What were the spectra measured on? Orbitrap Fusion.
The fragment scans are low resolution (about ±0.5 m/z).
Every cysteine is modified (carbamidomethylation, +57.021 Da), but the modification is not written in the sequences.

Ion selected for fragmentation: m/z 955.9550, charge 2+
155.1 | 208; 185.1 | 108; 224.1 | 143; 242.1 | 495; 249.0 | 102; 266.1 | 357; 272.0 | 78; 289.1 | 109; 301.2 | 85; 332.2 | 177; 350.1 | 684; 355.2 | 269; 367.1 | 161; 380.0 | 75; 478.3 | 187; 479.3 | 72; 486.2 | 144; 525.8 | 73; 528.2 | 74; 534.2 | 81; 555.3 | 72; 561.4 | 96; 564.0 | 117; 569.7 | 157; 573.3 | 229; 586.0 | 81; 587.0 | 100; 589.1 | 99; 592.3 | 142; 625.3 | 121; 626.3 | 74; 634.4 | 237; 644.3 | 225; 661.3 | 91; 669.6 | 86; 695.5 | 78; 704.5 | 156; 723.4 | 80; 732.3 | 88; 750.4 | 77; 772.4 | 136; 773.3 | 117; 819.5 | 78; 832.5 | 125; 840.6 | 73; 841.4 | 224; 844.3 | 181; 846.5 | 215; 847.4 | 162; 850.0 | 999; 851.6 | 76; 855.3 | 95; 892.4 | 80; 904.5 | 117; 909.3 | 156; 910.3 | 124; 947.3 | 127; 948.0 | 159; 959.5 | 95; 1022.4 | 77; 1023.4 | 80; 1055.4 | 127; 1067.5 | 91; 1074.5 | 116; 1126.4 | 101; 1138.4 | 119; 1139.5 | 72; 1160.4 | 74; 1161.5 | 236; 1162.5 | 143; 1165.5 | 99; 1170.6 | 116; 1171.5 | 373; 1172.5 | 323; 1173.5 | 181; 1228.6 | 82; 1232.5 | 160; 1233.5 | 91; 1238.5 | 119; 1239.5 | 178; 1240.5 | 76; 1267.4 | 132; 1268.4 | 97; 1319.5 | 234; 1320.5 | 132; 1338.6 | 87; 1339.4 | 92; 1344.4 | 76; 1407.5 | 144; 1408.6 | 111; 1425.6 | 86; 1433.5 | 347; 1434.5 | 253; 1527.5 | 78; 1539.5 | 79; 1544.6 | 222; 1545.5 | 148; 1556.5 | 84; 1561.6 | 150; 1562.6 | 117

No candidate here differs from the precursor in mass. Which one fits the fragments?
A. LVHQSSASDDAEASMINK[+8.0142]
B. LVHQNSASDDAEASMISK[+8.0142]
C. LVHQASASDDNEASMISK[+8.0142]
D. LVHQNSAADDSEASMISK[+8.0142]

Candidate B. Matched b and y ions: 8 for A, 30 for B, 21 for C and 26 for D.

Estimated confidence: near certain
Fragment annotation:
ion	m/z
y1	155.1
a2	185.1
y2-H2O	224.1
y2	242.1
b3-H2O	332.2
b3	350.1
y3	355.2
b4	478.3
b4 iso1	479.3
y4	486.2
y5-H2O	555.3
y5	573.3
b5	592.3
b12^2	634.4
y6	644.3
b6-H2O	661.3
b7-H2O	732.3
b7	750.4
y7	773.3
b8-H2O	819.5
y8	844.3
y16^2	850.0
y9	959.5
b10	1067.5
y10	1074.5
b11	1138.4
b11 iso1	1139.5
y11	1161.5
y11 iso1	1162.5
y12	1232.5
y12 iso1	1233.5
a12	1239.5
b12	1267.4
b12 iso1	1268.4
y13	1319.5
y13 iso1	1320.5
b13	1338.6
b13 iso1	1339.4
b14-H2O	1407.5
b14	1425.6
y14	1433.5
y14 iso1	1434.5
b15-NH3	1539.5
b15	1556.5
y15	1561.6
y15 iso1	1562.6